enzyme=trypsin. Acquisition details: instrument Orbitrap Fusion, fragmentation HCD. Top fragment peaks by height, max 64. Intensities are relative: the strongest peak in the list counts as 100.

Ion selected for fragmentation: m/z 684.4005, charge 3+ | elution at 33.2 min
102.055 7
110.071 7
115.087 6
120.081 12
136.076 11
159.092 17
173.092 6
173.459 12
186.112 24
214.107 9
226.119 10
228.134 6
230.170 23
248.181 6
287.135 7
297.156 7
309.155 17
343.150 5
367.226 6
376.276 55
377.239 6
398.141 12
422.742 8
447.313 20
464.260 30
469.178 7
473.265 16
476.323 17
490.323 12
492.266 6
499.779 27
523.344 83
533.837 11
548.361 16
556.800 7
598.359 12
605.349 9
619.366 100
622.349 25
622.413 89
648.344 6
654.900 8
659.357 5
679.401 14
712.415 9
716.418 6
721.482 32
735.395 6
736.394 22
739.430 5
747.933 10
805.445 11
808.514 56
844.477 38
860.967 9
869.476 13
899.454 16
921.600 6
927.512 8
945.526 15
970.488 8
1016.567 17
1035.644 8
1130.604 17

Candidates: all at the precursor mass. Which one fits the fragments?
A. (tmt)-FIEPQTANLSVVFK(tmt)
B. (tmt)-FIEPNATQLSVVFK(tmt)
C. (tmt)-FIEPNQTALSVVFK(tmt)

Option A, (tmt)-FIEPQTANLSVVFK(tmt).

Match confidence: 99%
Peaks accounted for:
102.055: Imm-E
120.081: Imm-F
173.092: int TA
226.119: int PQ
228.134: int NL
230.170: tag ion
287.135: int TAN
376.276: y1
377.239: b1
490.323: b2
523.344: y2
619.366: b3
622.413: y3
716.418: b4
721.482: y4
808.514: y5
844.477: b5
921.600: y6
927.512: b6-H2O
945.526: b6
1016.567: b7
1035.644: y7
1130.604: b8